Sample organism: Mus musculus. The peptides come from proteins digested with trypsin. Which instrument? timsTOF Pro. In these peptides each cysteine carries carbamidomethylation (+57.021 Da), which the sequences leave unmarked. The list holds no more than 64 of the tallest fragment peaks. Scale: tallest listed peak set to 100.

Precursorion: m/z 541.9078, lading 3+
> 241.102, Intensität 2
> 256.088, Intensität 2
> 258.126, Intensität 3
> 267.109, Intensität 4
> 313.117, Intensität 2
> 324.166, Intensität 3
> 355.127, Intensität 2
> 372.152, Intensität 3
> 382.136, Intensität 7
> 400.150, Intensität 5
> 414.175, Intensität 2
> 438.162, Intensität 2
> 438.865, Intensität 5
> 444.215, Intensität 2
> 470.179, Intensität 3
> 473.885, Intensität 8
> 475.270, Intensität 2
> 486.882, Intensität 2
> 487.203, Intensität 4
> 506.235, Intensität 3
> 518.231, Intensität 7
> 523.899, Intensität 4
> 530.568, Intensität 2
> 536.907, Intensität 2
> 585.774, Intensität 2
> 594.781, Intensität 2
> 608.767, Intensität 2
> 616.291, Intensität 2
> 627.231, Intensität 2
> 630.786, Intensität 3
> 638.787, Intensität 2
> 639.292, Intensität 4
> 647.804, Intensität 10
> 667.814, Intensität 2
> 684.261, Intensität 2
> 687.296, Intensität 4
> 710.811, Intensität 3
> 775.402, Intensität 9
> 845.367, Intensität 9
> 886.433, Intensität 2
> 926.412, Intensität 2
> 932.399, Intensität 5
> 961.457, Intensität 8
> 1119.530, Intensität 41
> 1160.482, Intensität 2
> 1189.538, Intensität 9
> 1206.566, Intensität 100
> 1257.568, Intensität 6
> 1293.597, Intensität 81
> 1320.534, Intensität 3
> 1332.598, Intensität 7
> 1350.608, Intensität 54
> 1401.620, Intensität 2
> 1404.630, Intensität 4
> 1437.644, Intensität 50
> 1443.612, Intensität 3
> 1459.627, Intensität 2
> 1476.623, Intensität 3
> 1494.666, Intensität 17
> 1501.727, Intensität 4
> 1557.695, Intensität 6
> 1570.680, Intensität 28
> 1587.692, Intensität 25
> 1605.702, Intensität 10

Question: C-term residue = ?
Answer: K (lysine).

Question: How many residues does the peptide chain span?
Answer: The peptide is 16 residues long.

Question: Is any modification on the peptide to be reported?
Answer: None to report.

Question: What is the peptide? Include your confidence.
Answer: {"EGSGSSGTGEQKEDQK": "99%"}

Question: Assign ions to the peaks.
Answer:
| m/z | ion |
|---|---|
| 324.166 | y5++ |
| 775.402 | y6+ |
| 961.457 | y8+ |
| 1119.530 | y10+ |
| 1206.566 | y11+ |
| 1293.597 | y12+ |
| 1350.608 | y13+ |
| 1437.644 | y14+ |
| 1494.666 | y15+ |
| 886.433 | y7-H2O+ |
| 444.215 | y7-NH3++ |
| 1189.538 | y11-NH3+ |
| 594.781 | y11-H2O++ |
| 638.787 | y12-NH3++ |
| 1332.598 | y13-H2O+ |
| 710.811 | y14-NH3++ |
| 256.088 | b3-H2O+ |
| 313.117 | b4-H2O+ |
| 400.150 | b5-H2O+ |
| 608.767 | b13-H2O++ |

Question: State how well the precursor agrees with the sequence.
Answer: Calc. m/z 541.9079, error -0.3 ppm.